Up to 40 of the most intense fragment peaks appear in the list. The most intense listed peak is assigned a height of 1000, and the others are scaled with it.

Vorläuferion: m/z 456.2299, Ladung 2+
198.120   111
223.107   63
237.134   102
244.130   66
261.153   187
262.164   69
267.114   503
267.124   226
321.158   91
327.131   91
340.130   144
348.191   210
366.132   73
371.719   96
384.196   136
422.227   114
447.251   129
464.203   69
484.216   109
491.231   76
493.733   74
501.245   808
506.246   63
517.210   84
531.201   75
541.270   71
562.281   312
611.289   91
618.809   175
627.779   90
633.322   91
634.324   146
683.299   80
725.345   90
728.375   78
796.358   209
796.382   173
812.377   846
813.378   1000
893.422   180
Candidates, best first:
- VSYDVSNK, probability 0.99
Modifications: none | Molecular formula: C39H62N10O15 | Theoretical neutral mass: 910.4396 Da | Mass error: +6.2 ppm | Bond coverage: 6 of 7
Fragment ions:
mz,ion
244.130,y2-NH3
261.153,y2
348.191,y3
366.132,int SYD
447.251,y4
562.281,y5
725.345,y6
812.377,y7

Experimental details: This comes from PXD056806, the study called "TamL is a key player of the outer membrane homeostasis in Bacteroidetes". The sample under study is from Flavobacterium johnsoniae. Recorded for this sample: medium: CYE medium. The digest was prepared with trypsin. What were the spectra measured on? timsTOF Pro.